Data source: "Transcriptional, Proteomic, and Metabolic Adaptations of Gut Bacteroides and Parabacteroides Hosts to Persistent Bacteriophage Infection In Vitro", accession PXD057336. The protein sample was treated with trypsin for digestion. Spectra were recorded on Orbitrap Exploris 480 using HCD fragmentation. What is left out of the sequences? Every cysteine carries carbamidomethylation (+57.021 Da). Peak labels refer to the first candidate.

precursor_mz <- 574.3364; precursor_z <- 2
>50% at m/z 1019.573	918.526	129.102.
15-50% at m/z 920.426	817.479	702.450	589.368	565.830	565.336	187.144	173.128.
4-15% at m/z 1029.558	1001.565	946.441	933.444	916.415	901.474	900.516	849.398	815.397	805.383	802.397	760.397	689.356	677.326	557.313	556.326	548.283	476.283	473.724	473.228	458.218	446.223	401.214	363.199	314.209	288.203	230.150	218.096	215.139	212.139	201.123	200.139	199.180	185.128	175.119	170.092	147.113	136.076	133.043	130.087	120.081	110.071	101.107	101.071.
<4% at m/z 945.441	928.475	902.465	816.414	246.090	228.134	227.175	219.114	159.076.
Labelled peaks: y1 (175.119), y3 (363.199), y4 (476.283), y5 (589.368), y6 (702.450), y7 (817.479), y8 (918.526), y9 (1019.573), b2 (230.150), b4 (446.223), y8-H2O (900.516), y9-H2O (1001.565), b2-H2O (212.139), a1 (101.107), precursor-H2O++ (565.336), precursor-NH3++ (565.830), internal-LS-CO (173.128), internal-LL-CO (199.180), internal-LS (201.123), internal-LL (227.175), internal-LLS (314.209)
Assignment: KTTDLLLSTR
ID confidence: confident, 99%
PTMs: none
Monoisotopic mass: 1146.6608 Da
Precursor error: -2.3 ppm
Precursor neutral mass: 1146.658 Da